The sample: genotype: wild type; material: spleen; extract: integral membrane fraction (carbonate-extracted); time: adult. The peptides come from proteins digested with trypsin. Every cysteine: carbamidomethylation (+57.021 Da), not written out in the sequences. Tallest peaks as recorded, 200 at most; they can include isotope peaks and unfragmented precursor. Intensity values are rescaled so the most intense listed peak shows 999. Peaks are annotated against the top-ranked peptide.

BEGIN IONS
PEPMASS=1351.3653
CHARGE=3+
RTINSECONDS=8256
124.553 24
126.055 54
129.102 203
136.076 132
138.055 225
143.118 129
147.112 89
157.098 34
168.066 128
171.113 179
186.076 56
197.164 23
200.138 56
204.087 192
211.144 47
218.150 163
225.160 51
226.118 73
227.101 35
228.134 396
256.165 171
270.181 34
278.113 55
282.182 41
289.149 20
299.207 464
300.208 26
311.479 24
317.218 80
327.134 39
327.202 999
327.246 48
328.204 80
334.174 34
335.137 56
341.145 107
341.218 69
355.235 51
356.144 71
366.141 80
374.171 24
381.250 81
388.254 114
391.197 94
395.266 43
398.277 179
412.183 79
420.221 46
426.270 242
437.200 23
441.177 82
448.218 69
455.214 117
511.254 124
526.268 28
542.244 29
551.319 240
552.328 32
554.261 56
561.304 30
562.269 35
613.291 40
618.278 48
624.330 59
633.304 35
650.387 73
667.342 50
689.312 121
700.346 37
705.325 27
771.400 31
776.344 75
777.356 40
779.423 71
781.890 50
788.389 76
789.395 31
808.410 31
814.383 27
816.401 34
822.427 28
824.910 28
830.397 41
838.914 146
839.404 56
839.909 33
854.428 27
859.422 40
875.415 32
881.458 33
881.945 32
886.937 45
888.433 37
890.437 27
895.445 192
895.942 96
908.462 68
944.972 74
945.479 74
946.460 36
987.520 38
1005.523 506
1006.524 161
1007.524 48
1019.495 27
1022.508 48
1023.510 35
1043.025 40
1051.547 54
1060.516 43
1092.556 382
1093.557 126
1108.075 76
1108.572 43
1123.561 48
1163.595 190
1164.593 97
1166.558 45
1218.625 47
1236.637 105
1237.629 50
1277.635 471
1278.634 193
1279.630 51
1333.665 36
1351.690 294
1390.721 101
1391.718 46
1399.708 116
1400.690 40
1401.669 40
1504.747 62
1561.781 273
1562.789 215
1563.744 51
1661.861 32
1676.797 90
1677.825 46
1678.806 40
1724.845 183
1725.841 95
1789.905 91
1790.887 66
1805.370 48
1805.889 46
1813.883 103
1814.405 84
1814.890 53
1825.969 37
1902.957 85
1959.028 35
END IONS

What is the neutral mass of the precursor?
4051.074 Da, found by subtracting 1.00728 from the m/z and multiplying the difference by 3.

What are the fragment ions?
147.112: y(1) +K; 218.150: y(2) +A; 317.218: y(3) +V; 388.254: y(4) +A; 551.319: y(5) +Y; 650.387: y(6) +V; 779.423: y(7) +E; 908.462: y(8) +E; 1005.523: y(9) +P; 1092.556: y(10) +S; 1163.595: y(11) +A; 1277.635: y(12) +N; 1390.721: y(13) +I; 1504.747: y(14) +N; 1561.781: y(15) +G; 1724.845: y(16) +Y; 171.113: b(2) +AV; 228.134: b(3) +G; 327.202: b(4) +V; 426.270: b(5) +V; 1051.547: b(19)++; 1108.075: b(20)++ +L; 129.102: y(1)-H2O; 299.207: y(3)-H2O; 987.520: y(9)-H2O; 1043.025: b(19)-NH3++; 143.118: a(2); 200.138: a(3); 398.277: a(5); 157.098: int. VG; 226.118: int. PQ; 227.101: int. PE; 256.165: int. VGV; 278.113: int. YN; 327.134: int. YY; 334.174: int. LYG; 335.137: int. YGN; 341.145: int. PQD; 341.218: int. NLL; 355.235: int. VGVV; 356.144: int. PEE; 391.197: int. YNL; 412.183: int. PQDA; 441.177: int. YYN; 448.218: int. LYGN; 455.214: int. PEEV; 511.254: int. PQDAV; 554.261: int. IYYN; 618.278: int. PEEVY; 624.330: int. PQDAVL; 689.312: int. PEEVYA; 136.076: imm. Y; 300.208: y(3)-H2O isotope; 328.204: b(4) isotope; 1006.524: y(9) isotope; 1007.524: y(9) 2nd isotope; 1093.557: y(10) isotope; 1108.572: b(20)++ isotope; 1164.593: y(11) isotope; 1278.634: y(12) isotope; 1279.630: y(12) 2nd isotope; 1391.718: y(13) isotope; 1562.789: y(15) isotope; 1725.841: y(16) isotope

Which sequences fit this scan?
- AVGVVPQDAVLFHNTIYYNLLYGNINASPEEVYAVAK, 0.99

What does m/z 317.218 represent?
m/z: 317.218 | Ion: y(3) | Description: the last 3 residues (VAK), charge 1+

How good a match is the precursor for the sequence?
By calculation the m/z is 1351.3650, which means an error of +0.2 ppm.

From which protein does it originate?
Iron-sulfur clusters transporter ABCB7, mitochondrial (Abcb7, Q61102), residues 547 to 583.

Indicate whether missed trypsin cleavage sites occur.
There are none.